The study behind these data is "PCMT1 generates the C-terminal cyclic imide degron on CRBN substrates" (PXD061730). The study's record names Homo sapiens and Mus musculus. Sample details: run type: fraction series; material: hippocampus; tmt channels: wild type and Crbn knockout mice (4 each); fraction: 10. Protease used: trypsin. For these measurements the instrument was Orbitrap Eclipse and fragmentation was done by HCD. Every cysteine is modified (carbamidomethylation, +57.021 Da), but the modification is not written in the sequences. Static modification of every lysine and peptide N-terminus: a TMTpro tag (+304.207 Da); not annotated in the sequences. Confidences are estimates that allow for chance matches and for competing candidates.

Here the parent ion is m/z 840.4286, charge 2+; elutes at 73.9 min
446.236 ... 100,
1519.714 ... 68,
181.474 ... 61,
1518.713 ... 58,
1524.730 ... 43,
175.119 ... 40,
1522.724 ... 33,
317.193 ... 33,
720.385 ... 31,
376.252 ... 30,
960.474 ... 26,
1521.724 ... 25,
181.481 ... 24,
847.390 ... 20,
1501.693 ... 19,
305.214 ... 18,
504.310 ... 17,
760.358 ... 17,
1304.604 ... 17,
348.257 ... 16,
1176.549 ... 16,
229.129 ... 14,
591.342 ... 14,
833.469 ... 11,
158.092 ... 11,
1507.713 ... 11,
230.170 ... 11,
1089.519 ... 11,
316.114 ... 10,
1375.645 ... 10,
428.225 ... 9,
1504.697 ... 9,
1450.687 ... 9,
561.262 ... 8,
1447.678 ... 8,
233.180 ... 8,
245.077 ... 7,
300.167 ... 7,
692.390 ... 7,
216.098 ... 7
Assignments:
y4+	446.236
y1+	175.119
y3+	317.193
b4+	720.385
b1+	376.252
y10+	960.474
y9+	847.390
cleaved tag	305.214
b2+	504.310
y8+	760.358
y13+	1304.604
a1+	348.257
y12+	1176.549
y2-NH3+	229.129
b3+	591.342
b5+	833.469
y1-NH3+	158.092
y11+	1089.519
internal ADE	316.114
y4-H2O+	428.225
y5+	561.262
internal DE	245.077
y3-NH3+	300.167
a4+	692.390
internal QS	216.098
Interpretation: AQSELSGAADEAAR (99%)
Modifications: only the fixed ones
Theoretical neutral mass: 1678.8447 Da
Precursor mass error: -1.2 ppm
Share of listed intensity explained: 56%
Bond coverage: 10 of 13
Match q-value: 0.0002
Organism: Mus musculus
Neutral mass: 1678.843 Da